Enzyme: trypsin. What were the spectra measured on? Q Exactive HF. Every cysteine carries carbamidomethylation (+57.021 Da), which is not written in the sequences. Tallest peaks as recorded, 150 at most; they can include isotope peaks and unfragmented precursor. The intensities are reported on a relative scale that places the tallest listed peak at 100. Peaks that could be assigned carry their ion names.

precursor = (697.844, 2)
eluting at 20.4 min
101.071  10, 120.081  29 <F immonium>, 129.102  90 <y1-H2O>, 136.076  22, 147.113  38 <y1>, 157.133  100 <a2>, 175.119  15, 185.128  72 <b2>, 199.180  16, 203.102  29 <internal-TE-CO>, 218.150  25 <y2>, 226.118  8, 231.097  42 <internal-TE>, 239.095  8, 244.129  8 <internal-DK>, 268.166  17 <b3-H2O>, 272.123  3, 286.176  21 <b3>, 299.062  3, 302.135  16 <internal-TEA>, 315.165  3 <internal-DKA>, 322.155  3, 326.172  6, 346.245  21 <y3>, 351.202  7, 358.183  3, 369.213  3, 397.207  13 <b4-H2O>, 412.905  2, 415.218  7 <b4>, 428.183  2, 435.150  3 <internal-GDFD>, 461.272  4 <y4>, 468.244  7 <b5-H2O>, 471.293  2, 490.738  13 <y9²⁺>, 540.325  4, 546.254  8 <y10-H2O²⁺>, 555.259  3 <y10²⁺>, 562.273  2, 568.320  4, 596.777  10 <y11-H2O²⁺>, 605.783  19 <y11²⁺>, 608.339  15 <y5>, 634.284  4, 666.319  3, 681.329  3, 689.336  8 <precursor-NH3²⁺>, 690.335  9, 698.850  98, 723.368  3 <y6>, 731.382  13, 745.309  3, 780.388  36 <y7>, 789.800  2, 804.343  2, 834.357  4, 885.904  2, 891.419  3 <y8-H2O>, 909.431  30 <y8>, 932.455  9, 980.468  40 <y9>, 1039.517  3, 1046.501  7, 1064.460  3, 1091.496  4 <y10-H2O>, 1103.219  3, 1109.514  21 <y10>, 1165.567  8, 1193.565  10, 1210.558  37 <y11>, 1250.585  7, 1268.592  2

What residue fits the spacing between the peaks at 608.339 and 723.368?
Measured gap 115.029 versus residue mass 115.027: a match to aspartate (D).

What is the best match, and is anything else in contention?
ALTEAEGDFDKAK
Reliability: 0.99

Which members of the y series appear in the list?
y1, y2, y3, y4, y5, y6, y7, y8, y9, y10 and y11.